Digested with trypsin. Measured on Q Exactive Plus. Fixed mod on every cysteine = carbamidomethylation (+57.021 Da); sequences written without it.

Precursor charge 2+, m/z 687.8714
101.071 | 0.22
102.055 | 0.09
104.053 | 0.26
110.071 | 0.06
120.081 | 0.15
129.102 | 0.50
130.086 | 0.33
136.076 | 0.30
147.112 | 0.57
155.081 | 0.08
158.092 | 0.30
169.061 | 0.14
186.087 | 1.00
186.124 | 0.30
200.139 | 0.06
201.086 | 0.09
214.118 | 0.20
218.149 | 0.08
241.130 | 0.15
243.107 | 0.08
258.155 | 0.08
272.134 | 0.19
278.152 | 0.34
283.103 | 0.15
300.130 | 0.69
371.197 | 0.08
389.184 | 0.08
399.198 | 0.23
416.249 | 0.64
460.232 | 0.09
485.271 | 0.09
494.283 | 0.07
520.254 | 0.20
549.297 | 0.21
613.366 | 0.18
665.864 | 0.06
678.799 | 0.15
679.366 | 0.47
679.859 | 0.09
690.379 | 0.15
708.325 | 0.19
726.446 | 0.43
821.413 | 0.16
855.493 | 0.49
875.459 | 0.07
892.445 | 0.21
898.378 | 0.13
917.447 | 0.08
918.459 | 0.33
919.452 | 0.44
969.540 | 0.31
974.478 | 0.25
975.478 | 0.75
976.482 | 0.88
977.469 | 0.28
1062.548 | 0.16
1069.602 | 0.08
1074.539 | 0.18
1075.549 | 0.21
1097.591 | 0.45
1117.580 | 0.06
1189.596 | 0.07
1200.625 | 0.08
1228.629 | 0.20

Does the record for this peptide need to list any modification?
No modifications to list.

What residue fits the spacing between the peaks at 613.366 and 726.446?
They sit 113.080 apart, and that matches leucine or isoleucine (L/I) (residue mass 113.084).

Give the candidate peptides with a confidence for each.
TRLELLENQMK - confident, 99%

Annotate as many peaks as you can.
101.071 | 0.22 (Imm-Q)
102.055 | 0.09 (Imm-E)
104.053 | 0.26 (Imm-M)
110.071 | 0.06 (n/a)
120.081 | 0.15 (n/a)
129.102 | 0.50 (y1-H2O)
130.086 | 0.33 (y1-NH3)
136.076 | 0.30 (n/a)
147.112 | 0.57 (y1)
155.081 | 0.08 (n/a)
158.092 | 0.30 (n/a)
169.061 | 0.14 (n/a)
186.087 | 1.00 (n/a)
186.124 | 0.30 (n/a)
200.139 | 0.06 (n/a)
201.086 | 0.09 (n/a)
214.118 | 0.20 (n/a)
218.149 | 0.08 (n/a)
241.130 | 0.15 (b2-NH3)
243.107 | 0.08 (n/a)
258.155 | 0.08 (b2)
272.134 | 0.19 (n/a)
278.152 | 0.34 (y2)
283.103 | 0.15 (n/a)
300.130 | 0.69 (n/a)
371.197 | 0.08 (n/a)
389.184 | 0.08 (y3-NH3)
399.198 | 0.23 (n/a)
416.249 | 0.64 (n/a)
460.232 | 0.09 (n/a)
485.271 | 0.09 (b8^2)
494.283 | 0.07 (n/a)
520.254 | 0.20 (y4)
549.297 | 0.21 (b9^2)
613.366 | 0.18 (b5)
665.864 | 0.06 (n/a)
678.799 | 0.15 (n/a)
679.366 | 0.47 (precursor-NH3^2)
679.859 | 0.09 (n/a)
690.379 | 0.15 (n/a)
708.325 | 0.19 (n/a)
726.446 | 0.43 (b6)
821.413 | 0.16 (n/a)
855.493 | 0.49 (b7)
875.459 | 0.07 (y7)
892.445 | 0.21 (n/a)
898.378 | 0.13 (n/a)
917.447 | 0.08 (n/a)
918.459 | 0.33 (n/a)
919.452 | 0.44 (n/a)
969.540 | 0.31 (b8)
974.478 | 0.25 (n/a)
975.478 | 0.75 (n/a)
976.482 | 0.88 (n/a)
977.469 | 0.28 (n/a)
1062.548 | 0.16 (n/a)
1069.602 | 0.08 (a9)
1074.539 | 0.18 (n/a)
1075.549 | 0.21 (n/a)
1097.591 | 0.45 (b9)
1117.580 | 0.06 (y9)
1189.596 | 0.07 (n/a)
1200.625 | 0.08 (n/a)
1228.629 | 0.20 (b10)

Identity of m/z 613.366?
The ion at m/z 613.366 is b5, corresponding to the first 5 residues (TRLEL), charge 1+.

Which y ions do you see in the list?
y1, y2, y4, y7 and y9.

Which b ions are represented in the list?
b2, b5, b6, b7, b8, b9 and b10.